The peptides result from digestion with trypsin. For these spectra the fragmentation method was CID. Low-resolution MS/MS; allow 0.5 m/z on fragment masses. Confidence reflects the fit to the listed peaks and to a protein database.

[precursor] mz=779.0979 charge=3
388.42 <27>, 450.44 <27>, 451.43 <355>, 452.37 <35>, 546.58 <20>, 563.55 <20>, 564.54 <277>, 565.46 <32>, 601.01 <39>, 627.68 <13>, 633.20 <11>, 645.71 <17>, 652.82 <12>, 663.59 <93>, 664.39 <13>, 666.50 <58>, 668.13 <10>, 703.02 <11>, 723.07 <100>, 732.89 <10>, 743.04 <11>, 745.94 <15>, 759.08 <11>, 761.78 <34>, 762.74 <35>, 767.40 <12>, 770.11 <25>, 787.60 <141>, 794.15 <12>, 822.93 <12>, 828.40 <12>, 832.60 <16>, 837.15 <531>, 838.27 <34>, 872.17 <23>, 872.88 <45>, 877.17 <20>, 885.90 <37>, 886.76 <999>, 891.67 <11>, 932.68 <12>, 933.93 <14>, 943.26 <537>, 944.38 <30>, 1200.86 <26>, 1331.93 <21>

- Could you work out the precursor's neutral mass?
  2334.272 Da, i.e. (m/z − 1.00728) × 3.

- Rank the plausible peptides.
  [TMTpro]-LDPYDYEMIEVVLK[TMTpro]
Assignment confidence: 0.99

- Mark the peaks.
  451.43 y1 | 564.54 y2 | 663.59 y3 | 762.74 y4 | 1200.86 b7 | 601.01 b7++ | 1331.93 b8 | 666.50 b8++ | 723.07 b9++ | 787.60 b10++ | 837.15 b11++ | 886.76 b12++ | 943.26 b13++ | 546.58 y2-H2O | 452.37 y1 iso1 | 565.46 y2 iso1 | 664.39 y3 iso1

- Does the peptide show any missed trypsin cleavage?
  Missed sites: 0.